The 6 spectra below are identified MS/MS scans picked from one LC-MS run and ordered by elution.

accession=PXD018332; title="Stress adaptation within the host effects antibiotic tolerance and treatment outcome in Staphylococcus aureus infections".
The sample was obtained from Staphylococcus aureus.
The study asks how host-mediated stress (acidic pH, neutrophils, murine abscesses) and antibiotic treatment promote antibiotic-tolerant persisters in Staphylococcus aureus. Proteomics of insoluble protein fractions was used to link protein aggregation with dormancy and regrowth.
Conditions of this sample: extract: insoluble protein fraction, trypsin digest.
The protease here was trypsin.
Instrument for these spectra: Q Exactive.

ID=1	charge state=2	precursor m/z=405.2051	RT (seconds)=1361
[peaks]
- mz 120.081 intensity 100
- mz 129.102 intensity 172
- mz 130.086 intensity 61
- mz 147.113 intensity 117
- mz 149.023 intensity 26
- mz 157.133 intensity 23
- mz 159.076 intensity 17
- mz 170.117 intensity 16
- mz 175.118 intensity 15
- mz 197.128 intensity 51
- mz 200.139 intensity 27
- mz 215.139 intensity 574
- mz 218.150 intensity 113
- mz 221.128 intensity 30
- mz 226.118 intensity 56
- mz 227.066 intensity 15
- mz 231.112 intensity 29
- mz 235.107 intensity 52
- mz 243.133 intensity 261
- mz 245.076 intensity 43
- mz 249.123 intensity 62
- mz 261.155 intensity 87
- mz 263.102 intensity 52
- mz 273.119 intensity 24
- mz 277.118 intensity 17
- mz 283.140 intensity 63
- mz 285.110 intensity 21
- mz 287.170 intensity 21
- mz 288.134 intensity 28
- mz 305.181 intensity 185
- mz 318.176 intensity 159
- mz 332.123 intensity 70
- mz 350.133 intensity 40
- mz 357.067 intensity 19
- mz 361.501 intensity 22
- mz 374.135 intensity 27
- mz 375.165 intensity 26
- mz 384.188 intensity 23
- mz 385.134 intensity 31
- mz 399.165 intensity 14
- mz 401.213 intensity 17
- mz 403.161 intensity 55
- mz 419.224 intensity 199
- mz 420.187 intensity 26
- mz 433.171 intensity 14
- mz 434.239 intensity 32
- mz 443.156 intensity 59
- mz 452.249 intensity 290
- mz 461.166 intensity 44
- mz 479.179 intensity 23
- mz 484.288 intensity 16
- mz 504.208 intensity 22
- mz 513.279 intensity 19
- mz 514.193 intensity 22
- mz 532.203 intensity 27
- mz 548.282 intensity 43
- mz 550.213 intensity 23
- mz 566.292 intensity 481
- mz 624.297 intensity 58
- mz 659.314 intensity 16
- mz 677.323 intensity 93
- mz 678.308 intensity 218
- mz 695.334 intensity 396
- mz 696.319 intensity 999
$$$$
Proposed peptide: IEDFSAK 99%
PTMs: none
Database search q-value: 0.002
Peaks accounted for: 120.081 -> Imm-F, 129.102 -> y1-H2O, 130.086 -> y1-NH3, 147.113 -> y1, 159.076 -> int(SA), 200.139 -> y2-H2O, 215.139 -> a2, 218.150 -> y2, 227.066 -> int(ED-H2O), 235.107 -> int(FS), 243.133 -> b2, 245.076 -> int(ED), 263.102 -> int(DF), 287.170 -> y3-H2O, 305.181 -> y3, 332.123 -> int(DFS-H2O), 350.133 -> int(DFS), 434.239 -> y4-H2O, 452.249 -> y4, 479.179 -> int(EDFS), 678.308 -> y6-H2O, 696.319 -> y6

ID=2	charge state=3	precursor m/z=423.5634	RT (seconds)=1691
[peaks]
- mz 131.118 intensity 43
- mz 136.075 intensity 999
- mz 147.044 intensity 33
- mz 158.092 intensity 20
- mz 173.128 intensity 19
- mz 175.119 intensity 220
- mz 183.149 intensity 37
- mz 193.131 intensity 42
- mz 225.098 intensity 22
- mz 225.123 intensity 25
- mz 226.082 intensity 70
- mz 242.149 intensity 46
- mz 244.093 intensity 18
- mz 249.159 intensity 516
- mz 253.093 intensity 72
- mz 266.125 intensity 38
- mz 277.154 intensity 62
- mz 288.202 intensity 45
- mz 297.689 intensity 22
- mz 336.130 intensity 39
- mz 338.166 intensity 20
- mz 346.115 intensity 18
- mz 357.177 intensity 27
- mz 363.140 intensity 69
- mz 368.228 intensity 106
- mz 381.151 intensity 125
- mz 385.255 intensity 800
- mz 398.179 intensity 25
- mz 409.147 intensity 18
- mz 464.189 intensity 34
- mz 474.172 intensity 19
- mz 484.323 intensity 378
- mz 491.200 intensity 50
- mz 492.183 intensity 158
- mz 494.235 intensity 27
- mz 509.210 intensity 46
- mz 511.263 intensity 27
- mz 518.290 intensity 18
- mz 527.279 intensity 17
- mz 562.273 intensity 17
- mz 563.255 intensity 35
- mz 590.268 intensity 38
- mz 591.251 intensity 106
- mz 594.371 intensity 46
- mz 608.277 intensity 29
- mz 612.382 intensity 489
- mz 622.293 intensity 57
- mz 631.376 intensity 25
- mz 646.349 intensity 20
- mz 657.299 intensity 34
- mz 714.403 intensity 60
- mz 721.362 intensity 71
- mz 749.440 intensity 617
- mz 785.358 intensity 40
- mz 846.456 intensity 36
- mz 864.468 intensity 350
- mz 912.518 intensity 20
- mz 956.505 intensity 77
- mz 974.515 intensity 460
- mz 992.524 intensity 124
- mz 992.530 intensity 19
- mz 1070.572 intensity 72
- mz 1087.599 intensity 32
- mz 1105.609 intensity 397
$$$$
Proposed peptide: YLQDHQVPIR 99%
PTMs: none
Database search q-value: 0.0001
Peaks accounted for: 136.075 -> Imm-Y, 158.092 -> y1-NH3, 175.119 -> y1, 193.131 -> y3++, 225.098 -> int(DH-CO), 242.149 -> int(LQ), 244.093 -> int(QD), 249.159 -> a2, 253.093 -> int(DH), 266.125 -> int(HQ), 277.154 -> b2, 288.202 -> y2, 357.177 -> int(LQD), 368.228 -> y3-NH3, 381.151 -> int(QDH), 385.255 -> y3, 484.323 -> y4, 494.235 -> int(LQDH), 509.210 -> int(QDHQ), 612.382 -> y5, 657.299 -> b5, 749.440 -> y6, 785.358 -> b6, 846.456 -> y7-H2O, 864.468 -> y7, 974.515 -> y8-H2O, 992.530 -> y8, 1087.599 -> y9-H2O, 1105.609 -> y9

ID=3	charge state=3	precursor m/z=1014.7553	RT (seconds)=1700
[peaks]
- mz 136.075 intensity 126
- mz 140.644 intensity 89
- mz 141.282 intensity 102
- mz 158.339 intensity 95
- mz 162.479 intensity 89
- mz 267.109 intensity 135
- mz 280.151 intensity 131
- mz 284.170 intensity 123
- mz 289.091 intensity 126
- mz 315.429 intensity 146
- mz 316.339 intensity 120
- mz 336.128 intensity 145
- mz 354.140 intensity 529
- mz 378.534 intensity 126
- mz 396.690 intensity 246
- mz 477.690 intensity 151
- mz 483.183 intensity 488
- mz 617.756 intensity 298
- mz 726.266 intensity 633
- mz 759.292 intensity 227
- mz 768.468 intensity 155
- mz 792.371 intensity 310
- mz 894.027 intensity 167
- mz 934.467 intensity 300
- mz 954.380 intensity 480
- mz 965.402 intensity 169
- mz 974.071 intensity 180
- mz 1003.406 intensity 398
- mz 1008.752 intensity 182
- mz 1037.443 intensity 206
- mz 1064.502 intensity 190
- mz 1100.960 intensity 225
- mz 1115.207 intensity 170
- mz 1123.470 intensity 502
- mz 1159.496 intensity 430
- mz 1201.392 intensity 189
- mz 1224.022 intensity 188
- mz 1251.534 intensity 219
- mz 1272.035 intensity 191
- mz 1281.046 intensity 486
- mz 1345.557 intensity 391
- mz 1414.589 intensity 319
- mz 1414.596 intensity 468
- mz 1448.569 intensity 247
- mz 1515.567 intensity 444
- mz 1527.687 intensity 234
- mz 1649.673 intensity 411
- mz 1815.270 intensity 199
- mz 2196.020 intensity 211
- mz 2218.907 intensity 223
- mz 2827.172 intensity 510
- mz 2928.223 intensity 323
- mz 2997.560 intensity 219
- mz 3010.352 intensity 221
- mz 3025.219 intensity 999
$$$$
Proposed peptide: DTHENEVESTDEEIYQSEDNHQEHK 90%
PTMs: none
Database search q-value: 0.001
Peaks accounted for: 136.075 -> Imm-Y, 267.109 -> int(HE), 284.170 -> y2, 336.128 -> b3-H2O, 354.140 -> b3, 396.690 -> y6++, 477.690 -> b8++, 483.183 -> b4, 617.756 -> y10-NH3++, 726.266 -> b6, 792.371 -> y6, 954.380 -> b8, 1008.752 -> p-H2O+++, 1123.470 -> y9, 1251.534 -> y10, 1272.035 -> y21-NH3++, 1414.596 -> y11, 1448.569 -> b24++, 1515.567 -> b13, 1527.687 -> y12

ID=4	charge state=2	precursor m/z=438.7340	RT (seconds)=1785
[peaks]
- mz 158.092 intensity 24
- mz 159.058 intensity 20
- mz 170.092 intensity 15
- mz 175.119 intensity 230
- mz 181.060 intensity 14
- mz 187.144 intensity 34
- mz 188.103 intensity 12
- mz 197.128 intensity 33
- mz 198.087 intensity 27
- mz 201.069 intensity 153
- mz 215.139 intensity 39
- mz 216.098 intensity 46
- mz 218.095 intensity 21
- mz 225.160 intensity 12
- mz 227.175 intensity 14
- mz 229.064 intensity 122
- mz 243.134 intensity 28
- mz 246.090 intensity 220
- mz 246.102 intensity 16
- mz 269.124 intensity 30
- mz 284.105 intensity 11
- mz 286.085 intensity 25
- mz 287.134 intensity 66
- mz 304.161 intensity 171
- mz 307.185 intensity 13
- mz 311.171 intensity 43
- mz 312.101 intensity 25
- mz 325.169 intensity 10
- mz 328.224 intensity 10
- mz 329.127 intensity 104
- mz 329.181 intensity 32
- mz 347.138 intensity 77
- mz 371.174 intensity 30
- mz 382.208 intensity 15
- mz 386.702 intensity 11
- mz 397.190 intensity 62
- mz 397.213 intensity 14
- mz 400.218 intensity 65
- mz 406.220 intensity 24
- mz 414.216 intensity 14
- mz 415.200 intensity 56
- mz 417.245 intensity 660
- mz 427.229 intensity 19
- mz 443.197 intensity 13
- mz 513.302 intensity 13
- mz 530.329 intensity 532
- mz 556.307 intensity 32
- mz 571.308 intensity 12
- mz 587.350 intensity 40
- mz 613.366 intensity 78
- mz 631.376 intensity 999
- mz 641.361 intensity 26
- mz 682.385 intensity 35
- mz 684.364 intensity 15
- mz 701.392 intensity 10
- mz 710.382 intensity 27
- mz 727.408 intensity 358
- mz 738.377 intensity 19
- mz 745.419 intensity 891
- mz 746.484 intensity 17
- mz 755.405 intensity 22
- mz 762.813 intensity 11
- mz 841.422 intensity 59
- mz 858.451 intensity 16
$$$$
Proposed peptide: MNTLIER 99%
PTMs: none
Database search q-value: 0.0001
Peaks accounted for: 158.092 -> y1-NH3, 175.119 -> y1, 187.144 -> int(TL-CO), 188.103 -> int(NT-CO), 197.128 -> int(TL-H2O), 198.087 -> int(NT-H2O), 215.139 -> int(TL), 216.098 -> int(NT), 218.095 -> a2, 227.175 -> int(LI), 229.064 -> b2-NH3, 243.134 -> int(IE), 246.090 -> b2, 287.134 -> y2-NH3, 304.161 -> y2, 307.185 -> y5-H2O++, 311.171 -> int(NTL-H2O), 328.224 -> int(TLI), 329.127 -> b3-H2O, 329.181 -> int(NTL), 347.138 -> b3, 400.218 -> y3-NH3, 417.245 -> y3, 443.197 -> b4-NH3, 513.302 -> y4-NH3, 530.329 -> y4, 613.366 -> y5-H2O, 631.376 -> y5, 727.408 -> y6-H2O, 745.419 -> y6

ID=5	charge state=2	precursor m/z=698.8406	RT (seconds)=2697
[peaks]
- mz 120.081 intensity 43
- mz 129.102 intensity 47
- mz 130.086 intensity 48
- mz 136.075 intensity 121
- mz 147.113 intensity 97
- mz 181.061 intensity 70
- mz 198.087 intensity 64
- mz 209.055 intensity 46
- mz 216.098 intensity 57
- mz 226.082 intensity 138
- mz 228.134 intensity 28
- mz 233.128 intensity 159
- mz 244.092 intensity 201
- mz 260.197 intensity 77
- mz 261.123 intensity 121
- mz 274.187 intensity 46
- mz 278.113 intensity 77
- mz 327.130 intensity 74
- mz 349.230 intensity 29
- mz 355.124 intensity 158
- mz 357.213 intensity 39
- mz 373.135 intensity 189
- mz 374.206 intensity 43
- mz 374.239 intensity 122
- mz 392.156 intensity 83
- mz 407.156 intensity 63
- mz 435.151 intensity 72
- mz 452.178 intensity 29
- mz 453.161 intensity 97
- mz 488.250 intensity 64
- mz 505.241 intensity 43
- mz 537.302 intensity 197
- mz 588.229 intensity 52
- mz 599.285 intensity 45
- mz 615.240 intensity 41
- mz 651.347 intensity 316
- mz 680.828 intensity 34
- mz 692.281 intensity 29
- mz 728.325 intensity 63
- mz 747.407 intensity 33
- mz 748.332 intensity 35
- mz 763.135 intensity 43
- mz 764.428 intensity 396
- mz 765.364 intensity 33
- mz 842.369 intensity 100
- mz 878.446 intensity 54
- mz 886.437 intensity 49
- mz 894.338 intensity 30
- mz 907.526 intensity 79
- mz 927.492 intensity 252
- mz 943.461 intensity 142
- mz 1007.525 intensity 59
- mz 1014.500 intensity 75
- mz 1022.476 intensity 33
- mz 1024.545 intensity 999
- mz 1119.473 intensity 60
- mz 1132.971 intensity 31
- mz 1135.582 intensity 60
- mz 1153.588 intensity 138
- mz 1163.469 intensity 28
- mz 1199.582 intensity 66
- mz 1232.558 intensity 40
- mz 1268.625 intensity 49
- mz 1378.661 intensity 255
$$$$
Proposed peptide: QDEPYLNYNLK 99%
PTMs: none
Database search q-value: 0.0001
Peaks accounted for: 129.102 -> y1-H2O, 130.086 -> y1-NH3, 136.075 -> Imm-Y, 147.113 -> y1, 216.098 -> a2, 226.082 -> b2-H2O, 228.134 -> int(LN), 233.128 -> int(PY-CO), 244.092 -> b2, 260.197 -> y2, 261.123 -> int(PY), 278.113 -> int(NY), 355.124 -> b3-H2O, 357.213 -> y3-NH3, 373.135 -> b3, 374.206 -> y6-NH3++, 374.239 -> y3, 392.156 -> int(NYN), 452.178 -> b4-H2O, 453.161 -> b4-NH3, 488.250 -> int(PYLN), 505.241 -> int(LNYN), 537.302 -> y4, 615.240 -> b5-H2O, 651.347 -> y5, 728.325 -> b6-H2O, 747.407 -> y6-NH3, 764.428 -> y6, 842.369 -> b7-H2O, 927.492 -> y7, 1007.525 -> y8-NH3, 1024.545 -> y8, 1119.473 -> b9-H2O, 1135.582 -> y9-H2O, 1153.588 -> y9, 1232.558 -> b10-H2O, 1268.625 -> y10

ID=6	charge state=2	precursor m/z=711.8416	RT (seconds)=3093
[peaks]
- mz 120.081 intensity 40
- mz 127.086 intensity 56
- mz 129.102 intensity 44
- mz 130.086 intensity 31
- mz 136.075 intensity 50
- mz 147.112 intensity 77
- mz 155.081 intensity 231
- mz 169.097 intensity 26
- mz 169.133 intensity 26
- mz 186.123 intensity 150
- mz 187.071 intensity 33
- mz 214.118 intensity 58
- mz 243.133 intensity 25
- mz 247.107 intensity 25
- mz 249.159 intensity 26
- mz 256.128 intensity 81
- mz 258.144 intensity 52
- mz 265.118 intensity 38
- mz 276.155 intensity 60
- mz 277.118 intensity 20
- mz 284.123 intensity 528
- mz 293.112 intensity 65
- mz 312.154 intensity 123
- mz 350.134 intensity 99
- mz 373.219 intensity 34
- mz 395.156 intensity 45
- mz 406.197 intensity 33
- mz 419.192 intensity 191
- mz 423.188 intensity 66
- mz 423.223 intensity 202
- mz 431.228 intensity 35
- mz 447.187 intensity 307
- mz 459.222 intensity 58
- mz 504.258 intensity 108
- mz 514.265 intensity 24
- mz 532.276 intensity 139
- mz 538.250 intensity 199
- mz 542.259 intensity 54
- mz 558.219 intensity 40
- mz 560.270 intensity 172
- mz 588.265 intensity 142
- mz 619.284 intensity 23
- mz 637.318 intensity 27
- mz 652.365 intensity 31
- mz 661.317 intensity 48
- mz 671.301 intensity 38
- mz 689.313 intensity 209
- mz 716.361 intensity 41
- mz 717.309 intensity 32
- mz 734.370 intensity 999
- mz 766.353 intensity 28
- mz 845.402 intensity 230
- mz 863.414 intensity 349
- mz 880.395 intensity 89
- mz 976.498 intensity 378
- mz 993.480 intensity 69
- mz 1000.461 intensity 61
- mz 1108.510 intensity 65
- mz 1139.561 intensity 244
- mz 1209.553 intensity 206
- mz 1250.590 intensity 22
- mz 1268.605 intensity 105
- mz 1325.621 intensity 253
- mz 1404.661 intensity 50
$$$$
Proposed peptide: PGEYLEPVDFEK 90%
PTMs: none
Peaks accounted for: 120.081 -> Imm-F, 127.086 -> a2, 129.102 -> y1-H2O, 130.086 -> y1-NH3, 136.075 -> Imm-Y, 147.112 -> y1, 155.081 -> b2, 187.071 -> int(GE), 243.133 -> int(LE), 256.128 -> a3, 258.144 -> y2-H2O, 265.118 -> int(EY-CO), 276.155 -> y2, 277.118 -> int(FE), 284.123 -> b3, 293.112 -> int(EY), 312.154 -> int(PVD), 350.134 -> int(GEY), 406.197 -> y3-NH3, 419.192 -> a4, 423.223 -> y3, 447.187 -> b4, 459.222 -> int(PVDF), 532.276 -> a5, 538.250 -> y4, 542.259 -> b5-H2O, 560.270 -> b5, 588.265 -> int(PVDFE), 637.318 -> y5, 661.317 -> a6, 671.301 -> b6-H2O, 689.313 -> b6, 716.361 -> y6-H2O, 734.370 -> y6, 845.402 -> y7-H2O, 863.414 -> y7, 976.498 -> y8, 1000.461 -> b9, 1139.561 -> y9, 1250.590 -> y10-H2O, 1268.605 -> y10, 1325.621 -> y11